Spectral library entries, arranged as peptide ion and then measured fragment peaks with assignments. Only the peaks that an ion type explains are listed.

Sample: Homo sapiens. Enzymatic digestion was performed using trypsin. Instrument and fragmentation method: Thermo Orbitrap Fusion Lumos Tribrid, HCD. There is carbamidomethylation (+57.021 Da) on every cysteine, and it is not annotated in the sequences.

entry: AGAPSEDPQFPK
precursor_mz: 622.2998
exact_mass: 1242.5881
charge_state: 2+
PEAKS
101.071 <9> <a2>
120.080 <11> <imm. F>
129.065 <23> <b2>
129.101 <7> <y1-18>
130.086 <3> <y1-17>
141.101 <7> <int. AP-28>
147.113 <8> <y1>
157.096 <17> <int. PS-28>
167.081 <5> <int. PS-18>
169.097 <4> <int. AP>
185.091 <19> <int. PS>
200.103 <7> <b3>
226.118 <23> <int. PQ>
226.155 <7> <y2-18>
244.165 <42> <y2>
296.123 <6> <int. PSE-18>
297.154 <4> <b4>
314.132 <6> <int. PSE>
332.107 <4> <int. SED>
341.143 <5> <int. DPQ>
373.187 <19> <int. PQF>
391.234 <21> <y3>
429.161 <35> <int. PSED>
513.744 <4> <y9-18^2>
522.753 <41> <y9^2>
616.344 <100> <y5>
654.273 <8> <int. PSEDPQ>
731.370 <9> <y6>
860.410 <12> <y7>
947.443 <37> <y8>
1044.503 <8> <y9>
$$$$
Posterior probability: 0.99

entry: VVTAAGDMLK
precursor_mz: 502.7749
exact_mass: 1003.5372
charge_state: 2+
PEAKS
84.080 <8> <imm. K-17>
86.096 <100> <imm. L/I>
104.053 <12> <imm. M>
129.102 <11> <y1-18>
130.086 <8> <y1-17>
147.112 <14> <y1>
171.149 <89> <a2>
199.144 <24> <b2>
244.093 <7> <int. AGD>
260.196 <10> <y2>
375.134 <5> <int. AGDM>
391.237 <12> <y3>
563.287 <12> <y5>
634.324 <18> <y6>
705.362 <12> <y7>
806.410 <19> <y8>
$$$$
Posterior probability: 0.99